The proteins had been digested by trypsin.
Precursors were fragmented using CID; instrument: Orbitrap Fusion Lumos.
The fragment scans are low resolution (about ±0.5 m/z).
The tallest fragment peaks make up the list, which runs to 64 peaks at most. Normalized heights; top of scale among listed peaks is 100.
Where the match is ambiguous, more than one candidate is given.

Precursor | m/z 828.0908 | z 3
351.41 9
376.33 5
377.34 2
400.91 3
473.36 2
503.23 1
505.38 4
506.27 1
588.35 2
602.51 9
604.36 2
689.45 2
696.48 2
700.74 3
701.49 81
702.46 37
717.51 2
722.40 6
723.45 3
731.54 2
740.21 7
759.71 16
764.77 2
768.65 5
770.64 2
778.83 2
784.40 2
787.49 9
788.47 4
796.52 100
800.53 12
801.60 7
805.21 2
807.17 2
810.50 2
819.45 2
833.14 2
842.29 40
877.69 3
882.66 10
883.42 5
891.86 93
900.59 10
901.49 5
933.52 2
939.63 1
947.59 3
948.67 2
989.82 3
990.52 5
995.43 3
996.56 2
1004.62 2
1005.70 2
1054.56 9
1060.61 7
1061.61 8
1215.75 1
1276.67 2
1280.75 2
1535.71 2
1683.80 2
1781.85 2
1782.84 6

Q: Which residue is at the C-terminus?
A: Residue: lysine (K).

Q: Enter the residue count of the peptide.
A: Residue count: 18.

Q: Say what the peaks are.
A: 376.33 [y1 +K(tmt)], 505.38 [y2 +E], 701.49 [y4 +PV], 351.41 [y4 2+], 800.53 [y5 +V], 400.91 [y5 2+], 947.59 [y6 +F], 1004.62 [y7 +G], 787.49 [b5], 900.59 [b6 +L], 1060.61 [b7 +C(cam)], 1276.67 [b9 +SE], 1535.71 [b12 +DSG], 768.65 [b12 2+], 842.29 [b13 2+ +F], 1781.85 [b14 +V], 891.86 [b14 2+], 989.82 [b16 2+ +PV], 759.71 [b12-H2O 2+], 833.14 [b13-H2O 2+], 882.66 [b14-H2O 2+], 506.27 [y2 isotope], 702.46 [y4 isotope], 788.47 [b5 isotope], 801.60 [y5 isotope], 901.49 [b6 isotope], 948.67 [y6 isotope], 1005.70 [y7 isotope]

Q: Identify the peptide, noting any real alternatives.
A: (tmt)-QSDNILC(cam)SEDSGFVPVEK(tmt)
Confidence: very strong, 99%

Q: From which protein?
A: Activating transcription factor 7-interacting protein 2 (ATF7IP2, Q5U623), residues 214 to 231.

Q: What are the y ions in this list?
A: y1, y2, y4, y5, y6 and y7.

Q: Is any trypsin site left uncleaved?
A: Missed sites: 0.

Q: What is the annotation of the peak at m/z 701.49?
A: mz=701.49; ion=y4; description=the last 4 residues (PVEK), charge 1+